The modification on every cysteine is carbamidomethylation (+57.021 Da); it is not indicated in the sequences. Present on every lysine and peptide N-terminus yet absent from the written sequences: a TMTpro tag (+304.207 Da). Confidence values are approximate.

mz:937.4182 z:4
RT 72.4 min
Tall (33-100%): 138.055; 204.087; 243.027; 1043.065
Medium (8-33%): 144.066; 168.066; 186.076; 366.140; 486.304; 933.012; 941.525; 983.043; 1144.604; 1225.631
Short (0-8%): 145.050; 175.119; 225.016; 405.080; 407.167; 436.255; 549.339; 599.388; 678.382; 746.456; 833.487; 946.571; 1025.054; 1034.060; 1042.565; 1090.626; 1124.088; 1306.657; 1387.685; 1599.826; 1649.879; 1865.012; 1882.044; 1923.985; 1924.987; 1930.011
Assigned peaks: Y1²⁺ = 1043.065, oxonium HexNAc = 204.087, oxonium HexNAc fragment = 138.055, oxonium HexNAc-H2O = 186.076, oxonium HexNAc-2H2O = 168.066, Y2²⁺ = 1144.604, Y0²⁺ = 941.525, oxonium HexNAc fragment = 144.066, Y3²⁺ = 1225.631, oxonium HexHexNAc = 366.140, y4 = 486.304, Y4²⁺ = 1306.657, y7 = 833.487, b1 = 436.255, Y0 = 1882.044, b3 = 678.382, y5 = 599.388, y10 = 1090.626, y1 = 175.119, b2 = 549.339, Y5²⁺ = 1387.685, y6 = 746.456, y8 = 946.571
Putative peptide: MIEN(HexNAc2Hex9)GSLSFLPTLR (high, 90%)
Formula: C148[13C]7H257N21[15N]2O79S | Monoisotopic mass: 3745.6696 Da | Share of listed intensity explained: 79% | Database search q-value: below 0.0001 | Protein: Biglycan (BGN, P21810) | Measured neutral mass: 3745.644 Da | Order not shown by the fragments: G5-S6, P11-L13

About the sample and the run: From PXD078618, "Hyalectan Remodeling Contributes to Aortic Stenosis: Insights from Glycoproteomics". Sample from Homo sapiens. Peptides were produced with trypsin as the protease. Peptides were fragmented with HCD and the spectra were recorded on Orbitrap Ascend.